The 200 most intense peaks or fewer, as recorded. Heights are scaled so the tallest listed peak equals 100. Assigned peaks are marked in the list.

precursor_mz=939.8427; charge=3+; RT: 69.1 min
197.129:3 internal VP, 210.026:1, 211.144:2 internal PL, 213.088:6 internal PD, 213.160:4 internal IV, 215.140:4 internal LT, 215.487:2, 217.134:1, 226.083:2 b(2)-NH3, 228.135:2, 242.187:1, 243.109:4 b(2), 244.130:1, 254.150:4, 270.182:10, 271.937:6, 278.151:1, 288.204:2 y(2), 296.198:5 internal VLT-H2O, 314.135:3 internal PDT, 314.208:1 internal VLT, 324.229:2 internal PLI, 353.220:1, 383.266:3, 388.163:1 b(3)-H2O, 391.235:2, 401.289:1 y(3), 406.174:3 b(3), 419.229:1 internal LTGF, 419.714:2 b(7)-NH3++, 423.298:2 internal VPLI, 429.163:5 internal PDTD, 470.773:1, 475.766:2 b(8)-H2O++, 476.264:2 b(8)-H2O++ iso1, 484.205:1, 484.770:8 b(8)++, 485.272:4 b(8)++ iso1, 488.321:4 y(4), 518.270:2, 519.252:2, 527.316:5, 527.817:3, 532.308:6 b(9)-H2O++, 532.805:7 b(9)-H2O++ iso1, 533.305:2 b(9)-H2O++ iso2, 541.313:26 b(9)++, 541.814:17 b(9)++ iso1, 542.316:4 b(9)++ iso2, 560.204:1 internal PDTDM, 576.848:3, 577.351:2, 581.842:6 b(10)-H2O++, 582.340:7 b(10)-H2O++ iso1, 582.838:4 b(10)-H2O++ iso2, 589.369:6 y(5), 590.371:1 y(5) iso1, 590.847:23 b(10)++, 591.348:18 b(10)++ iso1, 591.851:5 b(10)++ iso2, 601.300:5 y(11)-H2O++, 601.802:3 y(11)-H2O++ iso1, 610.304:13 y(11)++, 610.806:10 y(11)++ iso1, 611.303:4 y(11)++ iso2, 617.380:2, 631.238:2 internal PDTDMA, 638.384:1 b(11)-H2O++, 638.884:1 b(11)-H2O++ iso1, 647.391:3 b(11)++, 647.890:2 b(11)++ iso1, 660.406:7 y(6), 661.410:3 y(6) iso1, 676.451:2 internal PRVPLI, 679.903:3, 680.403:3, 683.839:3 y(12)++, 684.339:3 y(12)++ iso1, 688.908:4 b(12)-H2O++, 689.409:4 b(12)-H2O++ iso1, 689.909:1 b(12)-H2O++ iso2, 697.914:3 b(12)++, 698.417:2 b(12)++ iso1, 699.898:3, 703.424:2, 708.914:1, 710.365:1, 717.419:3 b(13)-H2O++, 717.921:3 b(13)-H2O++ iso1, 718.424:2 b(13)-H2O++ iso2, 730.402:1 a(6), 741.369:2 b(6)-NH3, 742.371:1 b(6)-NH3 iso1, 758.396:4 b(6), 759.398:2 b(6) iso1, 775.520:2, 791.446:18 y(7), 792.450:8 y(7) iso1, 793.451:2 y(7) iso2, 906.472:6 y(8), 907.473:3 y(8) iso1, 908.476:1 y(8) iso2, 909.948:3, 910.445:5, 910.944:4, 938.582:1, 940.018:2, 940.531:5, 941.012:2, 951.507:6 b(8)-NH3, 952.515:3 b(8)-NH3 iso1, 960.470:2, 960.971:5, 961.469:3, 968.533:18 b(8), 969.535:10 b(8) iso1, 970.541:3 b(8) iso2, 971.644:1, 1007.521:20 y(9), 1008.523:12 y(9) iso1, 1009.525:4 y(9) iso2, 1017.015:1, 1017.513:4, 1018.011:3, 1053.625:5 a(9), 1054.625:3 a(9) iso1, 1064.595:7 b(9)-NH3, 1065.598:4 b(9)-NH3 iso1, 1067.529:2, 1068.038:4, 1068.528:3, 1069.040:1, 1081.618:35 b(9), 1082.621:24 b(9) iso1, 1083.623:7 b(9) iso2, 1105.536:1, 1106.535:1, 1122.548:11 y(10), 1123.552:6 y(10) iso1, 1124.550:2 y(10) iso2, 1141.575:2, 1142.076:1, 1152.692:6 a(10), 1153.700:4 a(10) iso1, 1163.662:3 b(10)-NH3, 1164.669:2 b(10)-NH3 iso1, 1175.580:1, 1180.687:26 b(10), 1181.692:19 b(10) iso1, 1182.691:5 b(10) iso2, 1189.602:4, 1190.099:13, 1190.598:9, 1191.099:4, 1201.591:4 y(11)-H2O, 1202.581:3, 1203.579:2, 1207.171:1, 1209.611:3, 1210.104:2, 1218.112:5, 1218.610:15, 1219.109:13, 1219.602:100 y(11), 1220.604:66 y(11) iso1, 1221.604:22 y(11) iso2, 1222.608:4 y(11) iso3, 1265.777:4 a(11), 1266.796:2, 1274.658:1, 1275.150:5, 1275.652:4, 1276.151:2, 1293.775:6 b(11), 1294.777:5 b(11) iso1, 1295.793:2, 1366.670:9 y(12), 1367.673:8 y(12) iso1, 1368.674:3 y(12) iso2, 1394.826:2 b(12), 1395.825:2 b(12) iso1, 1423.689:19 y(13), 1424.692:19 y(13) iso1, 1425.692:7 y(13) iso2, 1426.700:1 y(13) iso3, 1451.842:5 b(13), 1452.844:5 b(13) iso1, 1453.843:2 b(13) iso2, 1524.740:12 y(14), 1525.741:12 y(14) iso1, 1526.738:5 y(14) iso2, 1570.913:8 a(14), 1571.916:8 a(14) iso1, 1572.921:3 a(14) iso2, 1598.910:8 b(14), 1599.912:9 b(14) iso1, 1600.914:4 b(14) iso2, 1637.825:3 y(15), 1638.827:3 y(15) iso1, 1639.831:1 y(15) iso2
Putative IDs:
  QNYPRVPLIVLTGFPDTDMATSLLR 98%
Mods: none
Elemental formula: C127H205N33O37S
Precursor mass error: +6.0 ppm
Explained intensity: 81%
From protein: Putative Response regulator, CheY-like (NITINOP_1548, A0A0S4KVV2)
Position in protein: 88-112
Taxon: Candidatus Nitrospira
Observed mass: 2816.506 Da

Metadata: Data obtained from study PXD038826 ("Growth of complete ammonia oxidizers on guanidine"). The sample was prepared from Candidatus Nitrospira inopinata. The protease used was trypsin. The fragmentation method was HCD, and the measurements were made on Q Exactive HF.